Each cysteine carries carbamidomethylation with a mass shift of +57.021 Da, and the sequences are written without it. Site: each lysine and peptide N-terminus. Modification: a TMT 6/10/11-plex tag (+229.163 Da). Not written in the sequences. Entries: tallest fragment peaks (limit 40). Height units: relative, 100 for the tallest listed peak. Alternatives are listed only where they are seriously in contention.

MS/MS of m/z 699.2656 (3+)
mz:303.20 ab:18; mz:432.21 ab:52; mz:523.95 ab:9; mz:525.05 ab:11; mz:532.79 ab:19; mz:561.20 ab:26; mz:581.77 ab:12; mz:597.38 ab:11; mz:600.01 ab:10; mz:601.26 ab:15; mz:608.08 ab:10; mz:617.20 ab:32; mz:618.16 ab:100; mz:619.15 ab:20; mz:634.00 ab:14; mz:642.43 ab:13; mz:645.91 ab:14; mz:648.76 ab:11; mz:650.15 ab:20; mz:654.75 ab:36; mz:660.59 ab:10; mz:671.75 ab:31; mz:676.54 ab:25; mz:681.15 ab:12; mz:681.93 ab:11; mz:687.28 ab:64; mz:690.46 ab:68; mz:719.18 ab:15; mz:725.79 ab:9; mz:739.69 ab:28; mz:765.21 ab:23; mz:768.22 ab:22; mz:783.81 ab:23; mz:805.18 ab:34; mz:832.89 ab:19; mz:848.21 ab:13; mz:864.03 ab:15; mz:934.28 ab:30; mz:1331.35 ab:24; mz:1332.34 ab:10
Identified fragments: 303.20 -> y2, 432.21 -> y3 or b2, 523.95 -> y8^2, 525.05 -> b7^2, 532.79 -> y9-H3PO4^2, 561.20 -> y4 or b3, 581.77 -> y9^2, 597.38 -> y10-H3PO4^2, 601.26 -> y5-NH3, 617.20 -> b9-H3PO4^2, 618.16 -> y5, 619.15 -> y5+i, 654.75 -> y11-H3PO4^2, 690.46 -> b4 or b10-H3PO4^2, 719.18 -> b11-H3PO4^2 or y12-H3PO4^2, 739.69 -> b10^2, 765.21 -> y6, 768.22 -> y12^2 or b11^2, 783.81 -> b12-H3PO4^2 or y13-H3PO4^2, 805.18 -> b5, 832.89 -> y13^2 or b12^2, 848.21 -> b13-H3PO4^2, 934.28 -> b6, 1331.35 -> b9, 1332.34 -> b9+i
Putative IDs: {"SDEEDEDS[Phospho]DFGEEQR": 0.99}
Chemical formula: C77[13C]4H120N20[15N]O42P
Calculated monoisotopic mass: 2094.7742 Da
Bonds covered: 6 of 14
Taxon: Mus musculus
Measured neutral mass: 2094.775 Da
Order not shown by the fragments: S1-D5, S8-D9, G11-E13, Q14-R15

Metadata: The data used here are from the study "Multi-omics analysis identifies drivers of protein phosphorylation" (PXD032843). organism=Mus musculus. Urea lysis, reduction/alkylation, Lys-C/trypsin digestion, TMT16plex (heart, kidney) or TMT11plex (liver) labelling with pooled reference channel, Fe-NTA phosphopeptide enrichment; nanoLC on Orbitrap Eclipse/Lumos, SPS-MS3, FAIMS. Recorded for this sample: strain: Collaborative Cross strains (mixed in multiplex); material: liver; treatment: fasted 6 hours; extract: Fe-NTA phosphopeptide enrichment; multiplexed samples: male and female mice of 58 Collaborative Cross strains plus pooled reference. enzyme=trypsin. MS2 fragmentation method: CID. Fragment masses are of low resolution, good to about 0.5 m/z.